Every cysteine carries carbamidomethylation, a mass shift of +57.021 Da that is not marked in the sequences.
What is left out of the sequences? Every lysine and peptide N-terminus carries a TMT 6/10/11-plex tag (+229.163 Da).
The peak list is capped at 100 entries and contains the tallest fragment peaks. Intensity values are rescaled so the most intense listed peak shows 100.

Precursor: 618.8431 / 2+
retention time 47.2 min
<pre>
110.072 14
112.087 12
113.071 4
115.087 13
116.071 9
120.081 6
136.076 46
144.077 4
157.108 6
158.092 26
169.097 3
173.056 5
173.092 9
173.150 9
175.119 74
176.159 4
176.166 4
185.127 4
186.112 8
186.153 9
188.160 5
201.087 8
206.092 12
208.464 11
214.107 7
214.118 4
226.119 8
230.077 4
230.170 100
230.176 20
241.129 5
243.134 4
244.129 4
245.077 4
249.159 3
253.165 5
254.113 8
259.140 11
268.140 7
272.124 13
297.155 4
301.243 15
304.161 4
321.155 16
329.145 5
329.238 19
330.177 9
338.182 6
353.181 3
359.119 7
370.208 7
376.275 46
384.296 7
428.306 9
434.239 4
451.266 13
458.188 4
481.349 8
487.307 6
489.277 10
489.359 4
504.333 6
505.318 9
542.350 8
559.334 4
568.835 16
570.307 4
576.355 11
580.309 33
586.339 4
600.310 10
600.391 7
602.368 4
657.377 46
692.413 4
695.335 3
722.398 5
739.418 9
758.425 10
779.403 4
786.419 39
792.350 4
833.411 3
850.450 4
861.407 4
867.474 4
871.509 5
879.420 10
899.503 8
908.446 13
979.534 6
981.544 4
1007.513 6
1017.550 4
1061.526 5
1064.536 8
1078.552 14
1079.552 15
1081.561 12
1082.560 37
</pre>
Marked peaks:
175.119 y1 +R
338.182 y2 +Y
451.266 y3 +L
580.309 y4 +E
695.335 y5 +D
908.446 y7 +VN
329.238 b1 +V
428.306 b2 +V
542.350 b3 +N
657.377 b4 +D
786.419 b5 +E
899.503 b6 +L
157.108 y1-H2O
158.092 y1-NH3
321.155 y2-NH3
434.239 y3-NH3
792.350 y6-NH3
301.243 a1
758.425 a5
871.509 a6
329.145 int(VND)
359.119 int(NDE)
458.188 int(VNDE)
112.087 imm R-NH3
136.076 imm Y
230.170 whole tag
Peptide candidates:
1. VVNDELYR	secure
PTMs: only the fixed ones; Chemical formula: C52[13C]4H90N13[15N]O17; Monoisotopic mass: 1235.6713 Da; Explained intensity: 48%; Bond coverage: 7 of 7; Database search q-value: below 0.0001; Neutral mass: 1235.672 Da; Order taken from the database: none

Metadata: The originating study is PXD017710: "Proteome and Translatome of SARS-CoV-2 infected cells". The sample material stems from Homo sapiens. Recorded for this sample: run type: fraction series; material: cells; fraction: 2. Digestion of the proteins employed trypsin. Instrument: Q Exactive HF, HCD.